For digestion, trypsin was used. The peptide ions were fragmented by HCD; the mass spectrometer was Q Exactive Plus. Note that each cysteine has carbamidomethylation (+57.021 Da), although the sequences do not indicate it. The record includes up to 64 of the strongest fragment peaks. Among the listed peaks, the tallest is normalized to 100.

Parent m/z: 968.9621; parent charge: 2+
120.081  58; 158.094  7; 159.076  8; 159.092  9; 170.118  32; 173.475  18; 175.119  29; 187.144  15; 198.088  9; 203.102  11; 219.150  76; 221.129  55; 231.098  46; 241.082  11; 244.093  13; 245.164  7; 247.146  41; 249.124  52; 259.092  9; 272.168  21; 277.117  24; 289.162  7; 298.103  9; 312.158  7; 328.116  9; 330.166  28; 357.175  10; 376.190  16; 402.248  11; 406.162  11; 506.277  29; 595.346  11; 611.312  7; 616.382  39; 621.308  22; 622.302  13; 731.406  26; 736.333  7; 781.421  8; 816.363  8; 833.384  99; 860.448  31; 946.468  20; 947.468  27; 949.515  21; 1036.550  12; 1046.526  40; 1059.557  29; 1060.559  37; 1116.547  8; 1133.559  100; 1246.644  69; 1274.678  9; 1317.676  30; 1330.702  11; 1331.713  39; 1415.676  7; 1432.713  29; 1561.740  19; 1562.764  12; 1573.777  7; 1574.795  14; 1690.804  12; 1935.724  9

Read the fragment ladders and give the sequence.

The precursor at m/z 968.9621 with charge 2+ has a neutral mass of 1935.910 Da.

Series: y; read from: C-terminus; start: water plus a proton (19.018):
y1 175.119: +156.101 = R
y2 289.162: +114.043 = N
y3 402.248: +113.086 = L/I
y ion 616.382: +214.134 = possibly L/I + T (order not shown)
y ion 731.406: +115.024 = D
y ion 860.448: +129.042 = E
y ion 1046.526: +186.078 = W
y ion 1133.559: +87.033 = S
y ion 1246.644: +113.085 = L/I
y ion 1317.676: +71.032 = A
y ion 1432.713: +115.037 = D
y ion 1561.740: +129.027 = E
Gap between the last y ion and the whole peptide (MH+): 375.18 = an unread stretch

Starting from a proton (1.007), the b series reads from the N-terminus:
b2 247.146: +246.139 = possibly F + V (order not shown)
b3 376.190: +129.044 = E

The steps fix [gap 246.139]EEDALSWED[gap 214.134]LNR, where a mass stands for residues that they leave open. L is written for L/I.

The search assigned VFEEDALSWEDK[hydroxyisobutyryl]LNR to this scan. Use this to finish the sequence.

246.139 Da is VF, whose residues add up to 246.137.
214.134 Da is K[hydroxyisobutyryl], whose residues add up to 214.132.
Its calculated mass is 1935.921 Da, and the precursor gives 1935.910.

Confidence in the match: 90%
Peak labels: {"F immonium": 120.081, "y1-17": 158.094, "W immonium": 159.092, "y1": 175.119, "a2": 219.150, "int EE-28": 231.098, "int EE-18": 241.082, "b2": 247.146, "int FE-28": 249.124, "int EE": 259.092, "int FE": 277.117, "y2": 289.162, "int DK[hydroxyisobutyryl]": 330.166, "b3": 376.190, "y3": 402.248, "int FEE": 406.162, "y4": 616.382, "y5": 731.406, "y6": 860.448, "y7": 1046.526, "y8-17": 1116.547, "y8": 1133.559, "y9": 1246.644, "y10": 1317.676, "y11-17": 1415.676, "y11": 1432.713, "y12": 1561.740, "y13": 1690.804}